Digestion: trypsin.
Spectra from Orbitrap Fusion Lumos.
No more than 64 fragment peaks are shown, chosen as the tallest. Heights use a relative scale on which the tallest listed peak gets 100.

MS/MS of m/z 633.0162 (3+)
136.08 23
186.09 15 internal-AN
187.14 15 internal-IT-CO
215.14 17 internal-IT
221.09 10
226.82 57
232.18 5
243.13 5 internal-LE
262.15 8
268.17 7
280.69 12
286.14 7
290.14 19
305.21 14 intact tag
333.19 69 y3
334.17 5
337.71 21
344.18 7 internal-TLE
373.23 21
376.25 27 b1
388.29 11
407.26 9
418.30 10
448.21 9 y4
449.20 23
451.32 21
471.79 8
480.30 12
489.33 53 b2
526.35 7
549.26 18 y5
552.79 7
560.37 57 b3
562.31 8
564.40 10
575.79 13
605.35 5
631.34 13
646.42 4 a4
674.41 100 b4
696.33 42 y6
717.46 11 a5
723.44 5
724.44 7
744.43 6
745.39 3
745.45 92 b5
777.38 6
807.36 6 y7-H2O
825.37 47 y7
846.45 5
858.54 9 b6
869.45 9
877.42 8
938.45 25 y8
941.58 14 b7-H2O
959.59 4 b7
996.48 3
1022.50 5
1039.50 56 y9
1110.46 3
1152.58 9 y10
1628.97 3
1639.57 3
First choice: [+304.2071]-AIANAITLEFTDGTR, probability 99%
Modifications: a TMTpro tag on the N-terminus
Formula: C77[13C]7H138N20[15N]2O27
Monoisotopic mass: 1896.0277 Da
Intensity explained: 64%
Bonds covered: 12 of 14
Residues the ladder does not order: G13-R15